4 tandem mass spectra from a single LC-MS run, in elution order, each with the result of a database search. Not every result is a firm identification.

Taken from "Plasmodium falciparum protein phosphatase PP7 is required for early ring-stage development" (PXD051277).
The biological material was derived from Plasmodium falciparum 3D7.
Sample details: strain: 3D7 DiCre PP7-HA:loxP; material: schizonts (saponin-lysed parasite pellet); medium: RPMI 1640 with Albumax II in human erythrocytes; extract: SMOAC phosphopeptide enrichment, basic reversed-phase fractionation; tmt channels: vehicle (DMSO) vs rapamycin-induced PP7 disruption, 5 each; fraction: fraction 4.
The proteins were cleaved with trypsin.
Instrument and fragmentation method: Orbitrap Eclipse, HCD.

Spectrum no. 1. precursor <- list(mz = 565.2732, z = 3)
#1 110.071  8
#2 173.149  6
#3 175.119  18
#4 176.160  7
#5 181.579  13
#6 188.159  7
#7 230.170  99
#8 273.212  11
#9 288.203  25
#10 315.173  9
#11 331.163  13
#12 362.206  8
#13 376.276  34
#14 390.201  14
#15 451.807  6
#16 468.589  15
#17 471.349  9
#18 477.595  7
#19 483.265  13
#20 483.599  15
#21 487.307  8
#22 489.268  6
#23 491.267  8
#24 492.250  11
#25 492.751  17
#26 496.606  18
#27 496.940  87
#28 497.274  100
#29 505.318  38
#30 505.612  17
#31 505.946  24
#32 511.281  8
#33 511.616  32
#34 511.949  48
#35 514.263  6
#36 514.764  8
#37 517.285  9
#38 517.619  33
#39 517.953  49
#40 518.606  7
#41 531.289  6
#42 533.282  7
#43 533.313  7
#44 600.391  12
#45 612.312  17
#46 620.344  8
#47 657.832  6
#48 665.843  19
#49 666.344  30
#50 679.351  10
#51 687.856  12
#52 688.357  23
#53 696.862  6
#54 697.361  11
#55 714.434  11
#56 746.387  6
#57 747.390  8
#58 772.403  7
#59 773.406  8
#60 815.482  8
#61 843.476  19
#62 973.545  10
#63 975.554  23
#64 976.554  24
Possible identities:
- (tmt)-C(cam)M(ox)RITS(ph)DEK(tmt), weak, 50%
- (tmt)-C(cam)M(ox)RIT(ph)SDEK(tmt), weak, 40%
Fragment matches, assuming the first:
#1 110.071  8 = n/a
#2 173.149  6 = n/a
#3 175.119  18 = n/a
#4 176.160  7 = n/a
#5 181.579  13 = n/a
#6 188.159  7 = n/a
#7 230.170  99 = cleaved tag
#8 273.212  11 = n/a
#9 288.203  25 = n/a
#10 315.173  9 = n/a
#11 331.163  13 = n/a
#12 362.206  8 = a1
#13 376.276  34 = y1
#14 390.201  14 = b1
#15 451.807  6 = n/a
#16 468.589  15 = n/a
#17 471.349  9 = n/a
#18 477.595  7 = n/a
#19 483.265  13 = n/a
#20 483.599  15 = n/a
#21 487.307  8 = y2-H2O
#22 489.268  6 = n/a
#23 491.267  8 = n/a
#24 492.250  11 = n/a
#25 492.751  17 = n/a
#26 496.606  18 = n/a
#27 496.940  87 = n/a
#28 497.274  100 = n/a
#29 505.318  38 = y2
#30 505.612  17 = n/a
#31 505.946  24 = n/a
#32 511.281  8 = n/a
#33 511.616  32 = n/a
#34 511.949  48 = n/a
#35 514.263  6 = n/a
#36 514.764  8 = n/a
#37 517.285  9 = n/a
#38 517.619  33 = n/a
#39 517.953  49 = n/a
#40 518.606  7 = n/a
#41 531.289  6 = n/a
#42 533.282  7 = n/a
#43 533.313  7 = n/a
#44 600.391  12 = n/a
#45 612.312  17 = n/a
#46 620.344  8 = y3
#47 657.832  6 = n/a
#48 665.843  19 = n/a
#49 666.344  30 = n/a
#50 679.351  10 = n/a
#51 687.856  12 = n/a
#52 688.357  23 = n/a
#53 696.862  6 = n/a
#54 697.361  11 = n/a
#55 714.434  11 = n/a
#56 746.387  6 = n/a
#57 747.390  8 = n/a
#58 772.403  7 = n/a
#59 773.406  8 = n/a
#60 815.482  8 = n/a
#61 843.476  19 = b5-CH4SO
#62 973.545  10 = n/a
#63 975.554  23 = n/a
#64 976.554  24 = n/a

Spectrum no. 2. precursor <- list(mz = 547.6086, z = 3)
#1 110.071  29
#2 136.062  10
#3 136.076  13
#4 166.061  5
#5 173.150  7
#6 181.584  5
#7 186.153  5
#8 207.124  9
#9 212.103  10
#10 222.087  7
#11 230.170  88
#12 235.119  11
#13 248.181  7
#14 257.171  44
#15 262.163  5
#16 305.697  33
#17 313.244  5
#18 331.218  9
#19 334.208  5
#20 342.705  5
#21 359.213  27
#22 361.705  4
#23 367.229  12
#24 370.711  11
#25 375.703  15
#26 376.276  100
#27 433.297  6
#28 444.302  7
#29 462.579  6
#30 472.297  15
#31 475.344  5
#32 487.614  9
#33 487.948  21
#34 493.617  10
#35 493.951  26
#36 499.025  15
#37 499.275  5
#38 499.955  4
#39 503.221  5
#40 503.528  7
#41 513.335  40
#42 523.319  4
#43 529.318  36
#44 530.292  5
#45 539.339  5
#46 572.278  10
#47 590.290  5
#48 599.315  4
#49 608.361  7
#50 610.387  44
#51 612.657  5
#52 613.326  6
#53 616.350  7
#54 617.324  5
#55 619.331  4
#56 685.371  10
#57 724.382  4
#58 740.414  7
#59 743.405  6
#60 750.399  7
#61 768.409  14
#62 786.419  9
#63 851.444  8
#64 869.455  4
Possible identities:
- (tmt)-EIGSS(ph)TM(ox)PHK(tmt), moderate, 70%
- (tmt)-EIGSST(ph)M(ox)PHK(tmt), very weak, 25%
Fragment matches, assuming the first:
#1 110.071  29 = Imm-H
#2 136.062  10 = n/a
#3 136.076  13 = n/a
#4 166.061  5 = n/a
#5 173.150  7 = n/a
#6 181.584  5 = n/a
#7 186.153  5 = n/a
#8 207.124  9 = int PH-CO
#9 212.103  10 = n/a
#10 222.087  7 = n/a
#11 230.170  88 = cleaved tag
#12 235.119  11 = int PH
#13 248.181  7 = n/a
#14 257.171  44 = y2++
#15 262.163  5 = n/a
#16 305.697  33 = y3++
#17 313.244  5 = n/a
#18 331.218  9 = a1
#19 334.208  5 = n/a
#20 342.705  5 = n/a
#21 359.213  27 = b1
#22 361.705  4 = n/a
#23 367.229  12 = n/a
#24 370.711  11 = n/a
#25 375.703  15 = n/a
#26 376.276  100 = y1
#27 433.297  6 = n/a
#28 444.302  7 = a2
#29 462.579  6 = n/a
#30 472.297  15 = b2
#31 475.344  5 = n/a
#32 487.614  9 = n/a
#33 487.948  21 = n/a
#34 493.617  10 = n/a
#35 493.951  26 = n/a
#36 499.025  15 = n/a
#37 499.275  5 = n/a
#38 499.955  4 = n/a
#39 503.221  5 = n/a
#40 503.528  7 = n/a
#41 513.335  40 = y2
#42 523.319  4 = n/a
#43 529.318  36 = b3
#44 530.292  5 = n/a
#45 539.339  5 = n/a
#46 572.278  10 = n/a
#47 590.290  5 = n/a
#48 599.315  4 = n/a
#49 608.361  7 = n/a
#50 610.387  44 = y3
#51 612.657  5 = n/a
#52 613.326  6 = n/a
#53 616.350  7 = b4
#54 617.324  5 = n/a
#55 619.331  4 = n/a
#56 685.371  10 = b5-H3PO4
#57 724.382  4 = n/a
#58 740.414  7 = n/a
#59 743.405  6 = n/a
#60 750.399  7 = n/a
#61 768.409  14 = n/a
#62 786.419  9 = b6-H3PO4
#63 851.444  8 = n/a
#64 869.455  4 = n/a

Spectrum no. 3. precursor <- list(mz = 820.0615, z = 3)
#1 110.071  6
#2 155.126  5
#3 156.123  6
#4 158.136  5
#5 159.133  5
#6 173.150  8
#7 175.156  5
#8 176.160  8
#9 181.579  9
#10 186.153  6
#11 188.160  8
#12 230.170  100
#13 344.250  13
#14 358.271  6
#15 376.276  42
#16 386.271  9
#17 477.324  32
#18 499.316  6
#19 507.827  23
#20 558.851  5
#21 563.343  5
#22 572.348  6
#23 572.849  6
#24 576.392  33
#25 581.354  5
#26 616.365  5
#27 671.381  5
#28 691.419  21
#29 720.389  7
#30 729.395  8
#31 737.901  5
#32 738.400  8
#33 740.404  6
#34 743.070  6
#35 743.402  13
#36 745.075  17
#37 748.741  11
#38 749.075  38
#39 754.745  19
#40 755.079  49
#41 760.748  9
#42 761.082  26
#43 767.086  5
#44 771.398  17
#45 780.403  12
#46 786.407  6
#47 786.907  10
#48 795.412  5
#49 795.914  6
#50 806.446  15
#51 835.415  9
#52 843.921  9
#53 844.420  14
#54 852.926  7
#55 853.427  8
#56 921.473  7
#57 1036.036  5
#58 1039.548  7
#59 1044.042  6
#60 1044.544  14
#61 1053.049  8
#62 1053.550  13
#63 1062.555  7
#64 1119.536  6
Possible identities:
- (tmt)-RK(tmt)TST(ph)ES(ph)EDDDVTK(tmt), weak, 60%
- (tmt)-RK(tmt)TS(ph)TES(ph)EDDDVTK(tmt), very weak, 25%
- (tmt)-RK(tmt)T(ph)STES(ph)EDDDVTK(tmt), very weak, 15%
Fragment matches, assuming the first:
#1 110.071  6 = n/a
#2 155.126  5 = n/a
#3 156.123  6 = n/a
#4 158.136  5 = n/a
#5 159.133  5 = n/a
#6 173.150  8 = n/a
#7 175.156  5 = n/a
#8 176.160  8 = n/a
#9 181.579  9 = n/a
#10 186.153  6 = n/a
#11 188.160  8 = n/a
#12 230.170  100 = cleaved tag
#13 344.250  13 = n/a
#14 358.271  6 = n/a
#15 376.276  42 = y1
#16 386.271  9 = b1
#17 477.324  32 = y2
#18 499.316  6 = n/a
#19 507.827  23 = b5-H3PO4++
#20 558.851  5 = n/a
#21 563.343  5 = n/a
#22 572.348  6 = b6-H3PO4++
#23 572.849  6 = b6-H3PO4++ M+1
#24 576.392  33 = y3
#25 581.354  5 = n/a
#26 616.365  5 = n/a
#27 671.381  5 = n/a
#28 691.419  21 = y4
#29 720.389  7 = n/a
#30 729.395  8 = n/a
#31 737.901  5 = n/a
#32 738.400  8 = n/a
#33 740.404  6 = n/a
#34 743.070  6 = n/a
#35 743.402  13 = n/a
#36 745.075  17 = n/a
#37 748.741  11 = n/a
#38 749.075  38 = n/a
#39 754.745  19 = n/a
#40 755.079  49 = n/a
#41 760.748  9 = n/a
#42 761.082  26 = n/a
#43 767.086  5 = n/a
#44 771.398  17 = n/a
#45 780.403  12 = n/a
#46 786.407  6 = n/a
#47 786.907  10 = n/a
#48 795.412  5 = n/a
#49 795.914  6 = n/a
#50 806.446  15 = y5
#51 835.415  9 = n/a
#52 843.921  9 = n/a
#53 844.420  14 = n/a
#54 852.926  7 = n/a
#55 853.427  8 = n/a
#56 921.473  7 = y6
#57 1036.036  5 = n/a
#58 1039.548  7 = n/a
#59 1044.042  6 = n/a
#60 1044.544  14 = n/a
#61 1053.049  8 = n/a
#62 1053.550  13 = n/a
#63 1062.555  7 = n/a
#64 1119.536  6 = y8-H3PO4

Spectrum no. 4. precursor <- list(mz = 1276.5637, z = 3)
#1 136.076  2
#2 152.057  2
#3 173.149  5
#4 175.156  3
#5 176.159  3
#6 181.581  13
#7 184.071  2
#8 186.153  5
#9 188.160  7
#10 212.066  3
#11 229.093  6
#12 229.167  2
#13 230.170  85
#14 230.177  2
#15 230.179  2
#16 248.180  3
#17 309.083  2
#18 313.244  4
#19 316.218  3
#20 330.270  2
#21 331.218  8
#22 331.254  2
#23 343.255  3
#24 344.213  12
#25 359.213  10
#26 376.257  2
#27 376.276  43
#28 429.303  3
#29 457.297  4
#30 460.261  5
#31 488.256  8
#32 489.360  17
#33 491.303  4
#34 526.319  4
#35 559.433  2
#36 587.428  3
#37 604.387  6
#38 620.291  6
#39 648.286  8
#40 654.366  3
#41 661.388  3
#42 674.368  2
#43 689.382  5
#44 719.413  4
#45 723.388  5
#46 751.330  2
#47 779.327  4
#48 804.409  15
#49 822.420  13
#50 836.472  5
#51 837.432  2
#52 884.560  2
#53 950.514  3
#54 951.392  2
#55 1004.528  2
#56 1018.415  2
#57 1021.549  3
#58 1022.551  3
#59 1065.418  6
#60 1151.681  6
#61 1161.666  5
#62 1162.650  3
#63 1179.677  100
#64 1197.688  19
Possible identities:
- (tmt)-EEC(cam)MGNDQNRNNNNDNNNNNYNNIDDIK(tmt), strong, 90%
Modified residues: a TMT 6/10/11-plex tag on the N-terminus, carbamidomethylation on C3 and a TMT 6/10/11-plex tag on K28; Calculated monoisotopic mass: 3826.6661 Da; Matched intensity: 41%
Fragment matches:
#1 136.076  2 = Imm-Y
#2 152.057  2 = n/a
#3 173.149  5 = n/a
#4 175.156  3 = n/a
#5 176.159  3 = n/a
#6 181.581  13 = n/a
#7 184.071  2 = n/a
#8 186.153  5 = n/a
#9 188.160  7 = n/a
#10 212.066  3 = n/a
#11 229.093  6 = n/a
#12 229.167  2 = n/a
#13 230.170  85 = cleaved tag
#14 230.177  2 = n/a
#15 230.179  2 = n/a
#16 248.180  3 = n/a
#17 309.083  2 = n/a
#18 313.244  4 = n/a
#19 316.218  3 = n/a
#20 330.270  2 = n/a
#21 331.218  8 = a1
#22 331.254  2 = n/a
#23 343.255  3 = n/a
#24 344.213  12 = n/a
#25 359.213  10 = b1
#26 376.257  2 = n/a
#27 376.276  43 = y1
#28 429.303  3 = n/a
#29 457.297  4 = n/a
#30 460.261  5 = a2
#31 488.256  8 = b2
#32 489.360  17 = y2
#33 491.303  4 = n/a
#34 526.319  4 = n/a
#35 559.433  2 = n/a
#36 587.428  3 = n/a
#37 604.387  6 = y3
#38 620.291  6 = a3
#39 648.286  8 = b3
#40 654.366  3 = n/a
#41 661.388  3 = n/a
#42 674.368  2 = n/a
#43 689.382  5 = n/a
#44 719.413  4 = y4
#45 723.388  5 = n/a
#46 751.330  2 = a4
#47 779.327  4 = b4
#48 804.409  15 = n/a
#49 822.420  13 = n/a
#50 836.472  5 = n/a
#51 837.432  2 = n/a
#52 884.560  2 = n/a
#53 950.514  3 = n/a
#54 951.392  2 = b14-H2O++
#55 1004.528  2 = n/a
#56 1018.415  2 = n/a
#57 1021.549  3 = n/a
#58 1022.551  3 = n/a
#59 1065.418  6 = b7
#60 1151.681  6 = n/a
#61 1161.666  5 = n/a
#62 1162.650  3 = n/a
#63 1179.677  100 = n/a
#64 1197.688  19 = n/a